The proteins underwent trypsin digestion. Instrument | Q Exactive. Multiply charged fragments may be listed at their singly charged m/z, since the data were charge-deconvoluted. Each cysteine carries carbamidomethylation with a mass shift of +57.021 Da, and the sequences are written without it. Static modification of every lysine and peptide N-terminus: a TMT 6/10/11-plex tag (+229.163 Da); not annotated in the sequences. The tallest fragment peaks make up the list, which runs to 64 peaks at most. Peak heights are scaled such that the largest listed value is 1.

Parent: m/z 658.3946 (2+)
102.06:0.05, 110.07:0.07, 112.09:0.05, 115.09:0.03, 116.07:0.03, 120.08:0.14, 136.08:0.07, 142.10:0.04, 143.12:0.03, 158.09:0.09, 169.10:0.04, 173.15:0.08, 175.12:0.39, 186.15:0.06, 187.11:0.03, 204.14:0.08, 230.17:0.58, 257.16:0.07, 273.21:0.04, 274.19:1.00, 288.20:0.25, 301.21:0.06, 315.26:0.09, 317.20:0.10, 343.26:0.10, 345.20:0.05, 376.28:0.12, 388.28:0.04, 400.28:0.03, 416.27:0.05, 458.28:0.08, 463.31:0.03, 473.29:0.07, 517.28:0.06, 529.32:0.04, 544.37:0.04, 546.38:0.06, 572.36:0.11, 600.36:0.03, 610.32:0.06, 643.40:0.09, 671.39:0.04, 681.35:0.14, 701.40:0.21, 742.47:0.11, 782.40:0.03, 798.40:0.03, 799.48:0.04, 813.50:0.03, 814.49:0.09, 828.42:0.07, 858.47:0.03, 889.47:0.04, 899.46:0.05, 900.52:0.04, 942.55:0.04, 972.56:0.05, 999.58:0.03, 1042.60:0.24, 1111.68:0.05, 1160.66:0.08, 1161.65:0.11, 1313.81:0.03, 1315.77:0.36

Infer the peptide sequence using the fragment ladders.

At charge 2+, a precursor m/z of 658.3946 gives a neutral mass of 1314.775 Da.

Stepping through the y ions from the C-terminus, beginning from water plus a proton (19.018):
y1 175.12: +156.10 = R
y2 274.19: +99.07 = V
y(n) 900.52: +626.33 = an unassigned stretch
y(n) 999.58: +99.06 = V
Spacing between the final y ion and MH+: 316.20 = S with the terminal +229.16

Beginning at a proton (1.007), read the b ions from the N-terminus:
b1 317.20: +316.19 = S with the terminal +229.16
b2 416.27: +99.07 = V
b3 473.29: +57.02 = G
b4 572.36: +99.07 = V
b5 701.40: +129.04 = E
b6 814.49: +113.09 = L/I
b8 1042.60: +228.11 = a mass that would fit D + L/I, or E + V, or M + P
From the last b ion up to MH+ less water: 255.17 = a mass that would fit R + V

The steps fix SVGVEL<gap 228.11>VR, where a mass stands for residues that they leave open. I and L are not distinguished.

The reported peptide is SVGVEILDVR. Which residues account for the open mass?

228.11: LD, 228.111 by calculation
Peptide mass: 1314.771 Da (calculated).

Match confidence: high, 99%
Peak assignments:
| m/z | ion |
|---|---|
| 102.06 | imm(E) |
| 112.09 | imm(R-NH3) |
| 158.09 | y_1-NH3 |
| 175.12 | y_1 |
| 230.17 | cleaved tag |
| 257.16 | y_2-NH3 |
| 274.19 | y_2 |
| 317.20 | b_1 |
| 388.28 | a_2 |
| 416.27 | b_2 |
| 473.29 | b_3 |
| 544.37 | a_4 |
| 572.36 | b_4 |
| 701.40 | b_5 |
| 814.49 | b_6 |
| 900.52 | y_8 |
| 999.58 | y_9 |
| 1042.60 | b_8 |